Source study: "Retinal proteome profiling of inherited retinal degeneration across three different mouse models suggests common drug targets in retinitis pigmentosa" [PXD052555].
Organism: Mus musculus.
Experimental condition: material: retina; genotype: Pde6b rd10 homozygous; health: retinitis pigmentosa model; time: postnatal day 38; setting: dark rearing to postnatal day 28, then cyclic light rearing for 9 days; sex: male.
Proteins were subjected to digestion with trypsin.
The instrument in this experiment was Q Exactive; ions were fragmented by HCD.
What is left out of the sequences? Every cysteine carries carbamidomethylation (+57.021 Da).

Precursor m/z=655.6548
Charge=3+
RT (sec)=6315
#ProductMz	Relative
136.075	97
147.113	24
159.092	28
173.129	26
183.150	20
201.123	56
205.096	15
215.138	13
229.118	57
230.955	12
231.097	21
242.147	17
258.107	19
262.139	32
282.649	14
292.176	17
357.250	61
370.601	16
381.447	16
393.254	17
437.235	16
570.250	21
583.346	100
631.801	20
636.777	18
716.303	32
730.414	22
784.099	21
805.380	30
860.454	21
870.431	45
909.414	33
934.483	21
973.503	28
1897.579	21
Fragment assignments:
m/z 147.113: y1
m/z 357.250: y3
m/z 583.346: y5
m/z 292.176: y5 2+
m/z 730.414: y6
m/z 973.503: y8
m/z 258.107: b2
m/z 716.303: b6
m/z 201.123: int EV-CO
m/z 229.118: int EV
m/z 231.097: int ET
m/z 136.075: Imm-Y
Best candidate: QETEVELYNEFPEPIK (strong, 90%)
Modifications: none
Elemental formula: C89H133N19O31
Calculated mass: 1963.9415 Da
Precursor mass error: +0.6 ppm
Matched intensity: 52%
Residues the ladder does not order: Q1-E2, T3-E6, L7-Y8, N9-E10, P12-E13, P14-I15